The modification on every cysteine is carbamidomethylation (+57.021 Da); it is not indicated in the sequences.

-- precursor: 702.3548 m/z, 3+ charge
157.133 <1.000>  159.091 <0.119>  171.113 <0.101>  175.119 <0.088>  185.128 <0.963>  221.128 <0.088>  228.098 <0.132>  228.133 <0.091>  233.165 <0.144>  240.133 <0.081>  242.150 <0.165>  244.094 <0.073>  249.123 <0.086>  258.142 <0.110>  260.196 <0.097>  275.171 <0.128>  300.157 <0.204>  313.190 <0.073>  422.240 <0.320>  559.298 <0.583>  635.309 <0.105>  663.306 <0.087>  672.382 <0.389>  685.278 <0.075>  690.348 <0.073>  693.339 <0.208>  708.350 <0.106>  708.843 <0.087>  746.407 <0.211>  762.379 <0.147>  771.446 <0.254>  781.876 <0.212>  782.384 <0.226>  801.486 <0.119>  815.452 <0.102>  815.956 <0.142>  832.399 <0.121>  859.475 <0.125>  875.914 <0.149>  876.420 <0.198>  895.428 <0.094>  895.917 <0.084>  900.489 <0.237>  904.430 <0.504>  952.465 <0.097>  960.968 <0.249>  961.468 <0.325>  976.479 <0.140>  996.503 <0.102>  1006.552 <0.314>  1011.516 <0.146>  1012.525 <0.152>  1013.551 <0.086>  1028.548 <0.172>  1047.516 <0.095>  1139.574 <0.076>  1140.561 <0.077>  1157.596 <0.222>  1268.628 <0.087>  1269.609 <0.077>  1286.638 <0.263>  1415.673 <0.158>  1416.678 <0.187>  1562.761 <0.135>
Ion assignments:
ion	m/z
y2 +QK	275.171
y3 +F	422.240
y4 +H	559.298
y5 +I	672.382
y6 +V	771.446
y7 +E	900.489
y8 +Q	1028.548
y9 +E	1157.596
y10 +E	1286.638
y11 +E	1415.673
y11 2+	708.350
y12 +F	1562.761
y12 2+	781.876
y13 2+ +T	832.399
y14 2+ +S	875.914
y15 2+ +G	904.430
y16 2+ +L	960.968
y17 2+ +A	996.503
b2 +LA	185.128
y2-NH3	258.142
y8-NH3	1011.516
y9-H2O	1139.574
y9-NH3	1140.561
y10-H2O	1268.628
y10-NH3	1269.609
y10-NH3 2+	635.309
y15-H2O 2+	895.428
y15-NH3 2+	895.917
y16-NH3 2+	952.465
a2	157.133
int. LG	171.113
int. TF-CO	221.128
int. ALG	242.150
int. TF	249.123
y12 2+ M+1	782.384
y14 2+ M+1	876.420
y16 2+ M+1	961.468
y8-NH3 M+1	1012.525
y11 M+1	1416.678
Possible peptides:
1) LALGSTFEEEQEVIHFQK 99%
Modifications: none; Chemical formula: C95H145N23O31; Calculated monoisotopic mass: 2104.0477 Da; Explained intensity: 74%; Cleavages seen: 16 of 17; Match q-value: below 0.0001

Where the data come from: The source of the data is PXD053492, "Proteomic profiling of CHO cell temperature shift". The specimen is from Cricetulus griseus. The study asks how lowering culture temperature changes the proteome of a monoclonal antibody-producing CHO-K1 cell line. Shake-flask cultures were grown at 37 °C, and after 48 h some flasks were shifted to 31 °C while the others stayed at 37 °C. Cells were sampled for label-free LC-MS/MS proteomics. Sample conditions: strain: CHO-K1 (monoclonal antibody producing); material: cells; medium: SFM-II; treatment: 37 °C (no shift). Cleaved with trypsin. Acquisition: HCD on Orbitrap Eclipse.